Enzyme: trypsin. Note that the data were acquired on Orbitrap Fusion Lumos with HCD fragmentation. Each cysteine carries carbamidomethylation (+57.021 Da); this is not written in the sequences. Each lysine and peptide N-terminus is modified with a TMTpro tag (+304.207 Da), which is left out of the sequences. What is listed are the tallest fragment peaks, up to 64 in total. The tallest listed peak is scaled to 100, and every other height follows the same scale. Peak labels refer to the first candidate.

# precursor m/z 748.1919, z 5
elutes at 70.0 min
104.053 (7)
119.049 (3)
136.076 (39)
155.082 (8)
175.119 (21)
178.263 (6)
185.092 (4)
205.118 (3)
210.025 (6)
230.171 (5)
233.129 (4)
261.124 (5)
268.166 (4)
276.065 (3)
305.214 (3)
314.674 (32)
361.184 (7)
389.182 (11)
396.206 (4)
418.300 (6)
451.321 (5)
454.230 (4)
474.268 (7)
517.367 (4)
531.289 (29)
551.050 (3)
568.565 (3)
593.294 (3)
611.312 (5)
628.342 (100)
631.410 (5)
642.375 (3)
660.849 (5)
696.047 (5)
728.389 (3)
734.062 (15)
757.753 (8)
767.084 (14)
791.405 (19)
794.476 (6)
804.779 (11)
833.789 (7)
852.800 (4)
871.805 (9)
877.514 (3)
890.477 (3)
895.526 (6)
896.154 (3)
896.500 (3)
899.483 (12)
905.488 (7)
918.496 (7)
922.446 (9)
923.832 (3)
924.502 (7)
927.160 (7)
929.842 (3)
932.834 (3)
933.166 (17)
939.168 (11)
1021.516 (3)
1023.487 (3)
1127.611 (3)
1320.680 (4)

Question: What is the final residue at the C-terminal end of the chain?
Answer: Arginine (R)

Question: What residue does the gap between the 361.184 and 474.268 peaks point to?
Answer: Gap 113.084: leucine or isoleucine (L/I), residue mass 113.084.

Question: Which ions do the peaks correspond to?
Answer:
175.119 y1
361.184 y3
474.268 y4
531.289 y5
628.342 y6
314.674 y6²⁺
791.405 y7
396.206 y7²⁺
922.446 y8
1023.487 y9
696.047 b12³⁺
734.062 b13³⁺
767.084 b14³⁺
804.779 b15³⁺
833.789 b16³⁺
852.800 b17³⁺
871.805 b18³⁺
905.488 b19³⁺
939.168 b20³⁺
611.312 y6-NH3
155.082 internal PG
233.129 internal YP-CO
261.124 internal YP
268.166 internal PGI
454.230 internal PGIAD
104.053 imm(M)
136.076 imm(Y)
305.214 whole tag

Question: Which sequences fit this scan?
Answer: CDIDIRKDLYANNVLSGGTTMYPGIADR
How sure: 0.99
Other contenders: nothing close

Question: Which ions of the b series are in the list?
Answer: b12, b13, b14, b15, b16, b17, b18, b19 and b20.

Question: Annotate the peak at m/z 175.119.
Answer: Assignment for m/z 175.119: y1, i.e. the last residue (R), charge 1+.

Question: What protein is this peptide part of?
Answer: Actin, aortic smooth muscle (Acta2, P62737), residues 287 to 314; it is shared, with other genes numbering 3.